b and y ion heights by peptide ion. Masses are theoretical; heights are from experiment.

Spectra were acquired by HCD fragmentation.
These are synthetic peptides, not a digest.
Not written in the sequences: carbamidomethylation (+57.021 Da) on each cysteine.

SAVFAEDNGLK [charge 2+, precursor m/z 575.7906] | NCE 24
147.113=24 = y1
159.076=304 = b2
258.145=561 = b3
260.197=7 = y2
317.218=16 = y3
373.688=4 = y7++
405.213=92 = b4
431.261=36 = y4
447.222=157 = y8++
476.250=55 = b5
496.756=319 = y9++
532.275=8 = y10++
546.288=75 = y5
605.293=8 = b6
675.331=259 = y6
720.320=2 = b7
746.368=691 = y7
834.363=2 = b8
891.384=4 = b9
893.436=999 = y8
992.505=141 = y9
1004.468=4 = b10
1063.542=3 = y10

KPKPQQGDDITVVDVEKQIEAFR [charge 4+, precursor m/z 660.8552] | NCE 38
175.119=439 = y1
226.155=901 = b2
322.187=149 = y2
354.214=33 = b6++
382.208=104 = y6++
393.224=497 = y3
446.256=305 = y7++
510.777=97 = y8++
522.267=541 = y4
560.311=291 = y9++
617.825=258 = y10++
635.351=729 = y5
654.351=47 = b12++
667.359=345 = y11++
669.357=42 = b18+++
716.893=81 = y12++
761.399=54 = b14++
763.410=999 = y6
767.417=150 = y13++
891.505=714 = y7
994.495=48 = b9
1003.531=73 = b18++
1020.547=641 = y8
1095.556=52 = y19++
1119.616=362 = y9
1234.643=649 = y10
1333.711=464 = y11
1432.779=104 = y12
1533.827=48 = y13

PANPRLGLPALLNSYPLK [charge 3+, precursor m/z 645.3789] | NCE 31
147.113=266 = y1
169.097=504 = b2
260.197=76 = y2
283.140=285 = b3
353.703=70 = b7++
357.250=912 = y3
410.245=329 = b8++
458.772=262 = b9++
474.282=38 = y8++
494.290=813 = b10++
520.313=142 = y4
550.832=396 = b11++
558.327=584 = y10++
607.345=264 = y5
664.396=95 = b13++
706.399=122 = b7
707.912=101 = b14++
721.388=698 = y6
819.484=999 = b8
826.498=330 = y15++
834.472=564 = y7
883.520=515 = y16++
919.038=430 = y17++
947.556=300 = y8
987.573=438 = b10
1018.593=212 = y9
1100.657=178 = b11
1115.646=183 = y10
1213.742=43 = b12

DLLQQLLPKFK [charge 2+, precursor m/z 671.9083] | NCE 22
147.113=176 = y1
229.118=114 = b2
342.202=190 = b3
501.311=176 = y8++
519.329=999 = y4
557.853=306 = y9++
614.395=343 = y10++
632.413=149 = y5
711.404=138 = b6
745.497=142 = y6
824.488=443 = b7
873.556=312 = y7
1001.614=151 = y8

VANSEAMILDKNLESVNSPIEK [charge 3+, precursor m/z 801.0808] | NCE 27
147.113=147 = y1
171.113=621 = b2
276.155=124 = y2
285.156=308 = b3
372.188=162 = b4
486.292=341 = y4
501.230=131 = b5
572.267=142 = b6
573.324=190 = y5
615.322=49 = y11++
643.824=155 = b12++
679.370=134 = y12++
687.367=618 = y6
700.366=127 = b13++
703.308=53 = b7
736.883=271 = y13++
764.887=83 = b14++
786.436=308 = y7
793.425=510 = y14++
808.403=86 = b15++
816.392=121 = b8
849.967=444 = y15++
873.468=999 = y8
915.487=516 = y16++
929.476=81 = b9
951.006=943 = y17++
1002.510=676 = y9
1007.002=122 = b19++
1015.527=477 = y18++
1044.503=82 = b10
1059.043=533 = y19++
1116.065=947 = y20++
1151.583=348 = y21++
1172.598=53 = b11
1229.637=213 = y11
1286.641=136 = b12
1472.759=86 = y13

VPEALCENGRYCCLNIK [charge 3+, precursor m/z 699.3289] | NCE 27
147.113=216 = y1
197.128=179 = b2
326.171=122 = b3
397.208=98 = b4
713.832=144 = y11++
793.847=474 = y12++
850.389=436 = y13++
885.908=999 = y14++
950.429=809 = y15++
998.956=410 = y16++

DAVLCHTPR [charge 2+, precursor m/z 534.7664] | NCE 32
175.119=90 = y1
187.071=526 = b2
255.643=56 = y4++
272.172=318 = y2
286.140=681 = b3
335.658=222 = y5++
373.219=253 = y3
392.200=466 = y6++
399.224=102 = b4
441.734=413 = y7++
477.253=187 = y8++
510.278=498 = y4
559.254=26 = b5
670.309=951 = y5
696.313=46 = b6
783.393=999 = y6
797.361=48 = b7
882.461=168 = y7